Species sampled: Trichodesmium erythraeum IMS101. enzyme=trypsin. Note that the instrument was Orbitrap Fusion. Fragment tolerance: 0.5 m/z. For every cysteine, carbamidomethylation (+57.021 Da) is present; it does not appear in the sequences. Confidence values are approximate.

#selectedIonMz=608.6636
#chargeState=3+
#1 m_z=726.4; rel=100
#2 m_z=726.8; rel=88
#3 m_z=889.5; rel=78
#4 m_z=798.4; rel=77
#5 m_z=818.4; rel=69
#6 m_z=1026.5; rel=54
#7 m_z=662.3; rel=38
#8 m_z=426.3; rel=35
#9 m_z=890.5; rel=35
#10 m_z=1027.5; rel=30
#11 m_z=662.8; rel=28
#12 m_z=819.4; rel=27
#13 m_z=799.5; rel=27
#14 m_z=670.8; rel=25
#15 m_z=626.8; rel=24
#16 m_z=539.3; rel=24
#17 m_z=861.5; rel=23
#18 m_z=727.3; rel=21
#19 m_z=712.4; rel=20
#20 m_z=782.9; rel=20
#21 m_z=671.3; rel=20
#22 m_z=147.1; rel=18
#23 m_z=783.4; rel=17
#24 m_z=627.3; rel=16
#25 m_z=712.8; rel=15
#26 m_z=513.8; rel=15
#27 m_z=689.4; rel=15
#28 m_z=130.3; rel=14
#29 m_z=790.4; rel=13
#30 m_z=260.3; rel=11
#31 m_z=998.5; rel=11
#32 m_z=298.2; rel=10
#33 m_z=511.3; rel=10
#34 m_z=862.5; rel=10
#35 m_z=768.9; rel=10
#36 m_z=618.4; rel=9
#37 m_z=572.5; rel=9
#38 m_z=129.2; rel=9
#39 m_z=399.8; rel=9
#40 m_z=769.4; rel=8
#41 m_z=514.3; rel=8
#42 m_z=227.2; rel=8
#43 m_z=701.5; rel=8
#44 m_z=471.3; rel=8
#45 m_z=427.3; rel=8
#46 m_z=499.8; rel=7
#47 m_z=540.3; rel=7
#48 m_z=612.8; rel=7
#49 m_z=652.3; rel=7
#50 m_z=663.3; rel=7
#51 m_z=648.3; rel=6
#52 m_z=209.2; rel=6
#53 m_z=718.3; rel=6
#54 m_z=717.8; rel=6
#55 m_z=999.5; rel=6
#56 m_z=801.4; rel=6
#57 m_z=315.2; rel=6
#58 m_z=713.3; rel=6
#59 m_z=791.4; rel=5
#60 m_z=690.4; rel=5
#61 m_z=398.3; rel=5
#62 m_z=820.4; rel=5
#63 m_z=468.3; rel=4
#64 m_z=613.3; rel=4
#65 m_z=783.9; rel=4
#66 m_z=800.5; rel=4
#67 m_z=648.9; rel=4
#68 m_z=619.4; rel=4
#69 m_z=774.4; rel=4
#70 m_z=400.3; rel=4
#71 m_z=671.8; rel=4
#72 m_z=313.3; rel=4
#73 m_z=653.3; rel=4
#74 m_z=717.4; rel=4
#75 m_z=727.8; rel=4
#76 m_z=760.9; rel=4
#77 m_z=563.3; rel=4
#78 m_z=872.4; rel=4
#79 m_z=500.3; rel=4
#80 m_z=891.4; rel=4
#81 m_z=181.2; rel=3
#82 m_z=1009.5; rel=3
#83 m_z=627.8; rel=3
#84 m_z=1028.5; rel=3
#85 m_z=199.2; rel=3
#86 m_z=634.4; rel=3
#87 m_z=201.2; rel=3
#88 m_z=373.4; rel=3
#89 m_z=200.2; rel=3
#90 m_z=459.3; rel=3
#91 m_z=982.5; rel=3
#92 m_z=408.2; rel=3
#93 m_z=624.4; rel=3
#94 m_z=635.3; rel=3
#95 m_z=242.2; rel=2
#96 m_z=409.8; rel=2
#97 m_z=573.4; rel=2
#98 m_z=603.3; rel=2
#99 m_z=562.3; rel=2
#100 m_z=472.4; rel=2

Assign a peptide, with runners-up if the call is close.
#1 RVNTFAEAHPEAQIIK - 99%

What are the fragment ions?
726.4 → b(13)²⁺
889.5 → b(8)
798.4 → y(7)
818.4 → b(7)
1026.5 → b(9)
662.3 → b(12)²⁺
890.5 → b(8) iso1
1027.5 → b(9) iso1
819.4 → b(7) iso1
799.5 → y(7) iso1
626.8 → b(11)²⁺
782.9 → b(14)²⁺
671.3 → b(6)-H2O
147.1 → y(1)
513.8 → b(9)²⁺
689.4 → b(6)
790.4 → a(7)
260.3 → y(2)
618.4 → b(5)
572.5 → y(5)
399.8 → y(7)²⁺
701.5 → y(6)
471.3 → b(4)
801.4 → b(7)-NH3
690.4 → b(6) iso1
468.3 → y(8)²⁺
619.4 → b(5) iso1
373.4 → y(3)
573.4 → y(5) iso1
562.3 → b(10)²⁺
472.4 → b(4) iso1

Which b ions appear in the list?
b4, b5, b6, b7, b8, b9, b10, b11, b12, b13 and b14.

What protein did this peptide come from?
LL-diaminopimelate aminotransferase (dapL, Q10ZC3), residues 23 to 38.

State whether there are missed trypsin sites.
Yes: after R1 (1 in all).